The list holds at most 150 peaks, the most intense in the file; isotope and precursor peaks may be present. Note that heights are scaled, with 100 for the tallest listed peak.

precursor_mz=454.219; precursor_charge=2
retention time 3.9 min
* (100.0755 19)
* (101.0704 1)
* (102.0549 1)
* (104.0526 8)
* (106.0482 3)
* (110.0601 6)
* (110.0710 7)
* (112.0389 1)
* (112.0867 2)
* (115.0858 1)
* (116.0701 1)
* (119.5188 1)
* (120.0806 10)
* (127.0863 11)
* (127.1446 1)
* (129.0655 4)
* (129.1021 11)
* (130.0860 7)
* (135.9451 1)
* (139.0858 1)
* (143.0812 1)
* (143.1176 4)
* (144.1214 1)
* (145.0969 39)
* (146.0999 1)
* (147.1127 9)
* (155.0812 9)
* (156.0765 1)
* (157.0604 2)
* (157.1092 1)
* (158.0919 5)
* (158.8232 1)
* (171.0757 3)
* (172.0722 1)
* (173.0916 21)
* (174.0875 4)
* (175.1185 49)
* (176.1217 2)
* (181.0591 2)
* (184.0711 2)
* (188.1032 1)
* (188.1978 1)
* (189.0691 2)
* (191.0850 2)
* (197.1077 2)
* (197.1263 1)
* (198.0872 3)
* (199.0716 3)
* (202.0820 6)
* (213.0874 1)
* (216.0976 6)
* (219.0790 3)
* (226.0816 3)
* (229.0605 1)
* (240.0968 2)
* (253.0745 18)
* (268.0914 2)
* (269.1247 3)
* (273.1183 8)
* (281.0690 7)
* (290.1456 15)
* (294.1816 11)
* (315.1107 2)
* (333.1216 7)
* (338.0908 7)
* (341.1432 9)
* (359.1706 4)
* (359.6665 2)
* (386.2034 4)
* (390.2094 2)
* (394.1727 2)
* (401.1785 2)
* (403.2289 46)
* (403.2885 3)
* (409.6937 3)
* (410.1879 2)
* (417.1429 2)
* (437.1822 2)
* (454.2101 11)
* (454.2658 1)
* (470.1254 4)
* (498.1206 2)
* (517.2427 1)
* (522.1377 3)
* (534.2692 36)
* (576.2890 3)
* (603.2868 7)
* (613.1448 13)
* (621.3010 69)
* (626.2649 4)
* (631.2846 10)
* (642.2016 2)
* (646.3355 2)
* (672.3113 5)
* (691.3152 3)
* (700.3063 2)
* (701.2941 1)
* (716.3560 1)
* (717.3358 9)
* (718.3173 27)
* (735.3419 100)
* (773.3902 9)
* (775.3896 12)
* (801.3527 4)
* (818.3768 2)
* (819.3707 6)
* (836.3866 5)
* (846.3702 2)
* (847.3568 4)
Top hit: ATNSMIDR
Chance of being right: 99%
Also possible: none found
Chemical formula: C35H62N12O14S; Calculated mass: 906.4229 Da; Explained intensity: 64%
Annotated peaks:
* 735.34 = y6+
* 621.30 = y5+
* 175.12 = y1+
* 403.23 = y3+
* 145.10 = a2+
* 534.27 = y4+
* 718.32 = y6-NH3+
* 173.09 = b2+
* 290.15 = y2+
* 717.34 = y6-H2O+
* 155.08 = b2-H2O+
* 273.12 = y2-NH3+
* 104.05 = M immonium
* 603.29 = y5-H2O+
* 333.12 = int. NSM
* 202.08 = int. NS
* 819.37 = y7-NH3+
* 216.10 = int. TN
* 836.39 = y7+
* 158.09 = y1-NH3+
* 386.20 = y3-NH3+
* 359.17 = y6-H2O++
* 174.09 = int. NS-CO
* 198.09 = int. TN-H2O
* 269.12 = b3-H2O+
* 409.69 = y7-H2O++
* 219.08 = int. SM
* 359.67 = y6-NH3++
* 184.07 = int. NS-H2O
* 176.12 = y1+ M+1
* 315.11 = int. NSM-H2O
* 818.38 = y7-H2O+
* 191.09 = int. SM-CO
* 112.09 = R-NH3 immonium
* 410.19 = y7-NH3++
* 517.24 = y4-NH3+
* 157.11 = y1-H2O+
* 188.10 = int. TN-CO
* 146.10 = a2+ M+1

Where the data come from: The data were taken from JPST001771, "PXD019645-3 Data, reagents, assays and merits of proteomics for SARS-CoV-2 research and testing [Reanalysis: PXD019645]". Recorded for this sample: material: cells. The digest was prepared with trypsin. Instrument | Orbitrap Fusion Lumos.